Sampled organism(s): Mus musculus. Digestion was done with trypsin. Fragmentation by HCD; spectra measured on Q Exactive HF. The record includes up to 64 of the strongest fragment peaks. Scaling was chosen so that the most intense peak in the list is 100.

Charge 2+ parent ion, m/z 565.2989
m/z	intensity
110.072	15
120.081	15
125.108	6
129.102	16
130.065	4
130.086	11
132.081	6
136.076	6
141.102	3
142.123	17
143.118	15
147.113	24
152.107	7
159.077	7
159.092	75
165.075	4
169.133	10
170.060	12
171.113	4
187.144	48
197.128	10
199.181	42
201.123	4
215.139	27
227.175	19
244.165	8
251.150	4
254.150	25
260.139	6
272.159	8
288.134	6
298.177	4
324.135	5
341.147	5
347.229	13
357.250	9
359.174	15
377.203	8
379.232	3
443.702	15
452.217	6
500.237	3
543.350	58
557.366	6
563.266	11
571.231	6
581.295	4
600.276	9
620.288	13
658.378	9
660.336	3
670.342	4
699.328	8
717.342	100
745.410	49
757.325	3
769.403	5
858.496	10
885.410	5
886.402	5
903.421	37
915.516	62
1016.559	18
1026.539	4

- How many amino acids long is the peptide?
  It contains 10 residues.

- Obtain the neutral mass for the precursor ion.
  The calculation (m/z − 1.00728) × 2 returns 1128.583 Da.

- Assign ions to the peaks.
    129.10 y1-18
  130.09 y1-17
  147.11 y1
  159.09 immonium W
  199.18 a2
  227.18 b2
  341.15 internal-PGGE
  359.17 y7^2+
  377.20 y3
  443.70 y8-17^2+
  452.22 y8^2+
  563.27 y5
  620.29 y6
  699.33 y7-18
  717.34 y7
  885.41 y8-18
  886.40 y8-17
  903.42 y8

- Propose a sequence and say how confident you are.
  IIWPGGETEK (confidence 99%)

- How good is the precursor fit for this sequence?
  The calculated m/z comes out at 565.2980, for an error of +1.5 ppm.

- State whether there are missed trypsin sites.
  Zero.

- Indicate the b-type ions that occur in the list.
  b2.

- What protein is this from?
  Glutamate receptor ionotropic, NMDA 1 (Grin1, P35438), residues 379 to 388.